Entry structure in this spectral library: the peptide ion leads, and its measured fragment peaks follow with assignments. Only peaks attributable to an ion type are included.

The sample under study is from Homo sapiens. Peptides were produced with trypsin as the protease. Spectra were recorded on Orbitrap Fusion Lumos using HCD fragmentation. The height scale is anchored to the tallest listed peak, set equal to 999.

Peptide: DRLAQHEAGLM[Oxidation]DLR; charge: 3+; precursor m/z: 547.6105
175.119;112 y1
288.203;999 y2
361.190;603 b6^2
425.711;980 b7^2
456.256;88 b4
461.230;465 b8^2
489.740;363 b9^2
526.277;671 p-CH4SO^3
529.258;105 y9^2
541.606;186 p-H2O^3
550.265;81 y4
584.314;664 b5
619.800;84 b11^2
656.372;251 y6-CH4SO
677.313;411 b12^2
720.370;379 y6
727.408;441 y7-CH4SO
791.407;585 y7
856.450;173 y8-CH4SO
920.448;241 y8
Reliability: 0.99